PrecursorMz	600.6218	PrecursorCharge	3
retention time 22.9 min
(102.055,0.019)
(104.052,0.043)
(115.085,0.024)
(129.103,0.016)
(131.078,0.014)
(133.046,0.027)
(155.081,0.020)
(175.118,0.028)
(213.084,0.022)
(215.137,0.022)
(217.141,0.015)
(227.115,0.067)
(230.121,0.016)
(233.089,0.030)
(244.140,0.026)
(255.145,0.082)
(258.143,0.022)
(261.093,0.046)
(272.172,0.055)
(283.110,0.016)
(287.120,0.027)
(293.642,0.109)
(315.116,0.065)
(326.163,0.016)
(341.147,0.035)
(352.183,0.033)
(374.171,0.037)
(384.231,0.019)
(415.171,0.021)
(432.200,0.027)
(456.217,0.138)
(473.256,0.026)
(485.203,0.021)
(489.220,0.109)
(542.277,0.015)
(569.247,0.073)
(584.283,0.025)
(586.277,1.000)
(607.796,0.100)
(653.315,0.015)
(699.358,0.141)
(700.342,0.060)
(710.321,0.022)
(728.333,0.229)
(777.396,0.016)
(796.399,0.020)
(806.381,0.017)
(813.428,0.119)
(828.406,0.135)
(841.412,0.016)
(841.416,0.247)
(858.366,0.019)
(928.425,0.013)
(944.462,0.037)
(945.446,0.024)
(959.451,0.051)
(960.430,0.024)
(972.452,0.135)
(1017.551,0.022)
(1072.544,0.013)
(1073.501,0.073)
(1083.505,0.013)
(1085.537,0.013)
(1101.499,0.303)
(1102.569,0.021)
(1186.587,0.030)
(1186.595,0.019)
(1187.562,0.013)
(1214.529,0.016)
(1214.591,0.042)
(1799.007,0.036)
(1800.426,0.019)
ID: SRPDQSGLMELPGC[+57.0215]PR
Conf.: very high
PTMs: carbamidomethylation on C14
Molecular formula: C73H122N24O25S2
Calculated monoisotopic mass: 1798.8454 Da
Precursor mass error: -1.0 ppm
Explained intensity: 80%
Bonds covered: 12 of 15
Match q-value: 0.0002
Measured neutral mass: 1798.844 Da
Annotated peaks: 586.28 y5+ | 1101.50 b10+ | 841.42 b8+ | 728.33 b7+ | 699.36 y6+ | 456.22 b4+ | 972.45 b9+ | 828.41 y7+ | 293.64 y5++ | 489.22 y4+ | 607.80 b11++ | 255.15 y2-NH3+ | 569.25 y5-NH3+ | 1073.50 a10+ | 227.12 b2-NH3+ | 700.34 a7+ | 272.17 y2+ | 959.45 y8+ | 261.09 int(ME) | 104.05 immonium M | 1214.59 b11+ | 944.46 a9+ | 341.15 int(PDQ) | 1186.59 a11+ | 175.12 y1+ | 432.20 y3+ | 244.14 b2+ | 584.28 b5+ | 258.14 int(SGL) | 710.32 b7-H2O+ | 485.20 int(PDQSG) | 415.17 y3-NH3+ | 155.08 int(PG) | 102.06 immonium E | 1072.54 y9+ | 1083.51 b10-H2O+

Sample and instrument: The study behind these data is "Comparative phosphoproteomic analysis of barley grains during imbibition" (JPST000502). Experimental condition: organism: Hordeum vulgare; strain: Golden Promise; material: embryo; extract: phosphopeptide enrichment (HAMMOC, titania). Proteins were digested with trypsin. The experiment used TripleTOF 5600 as its mass spectrometer.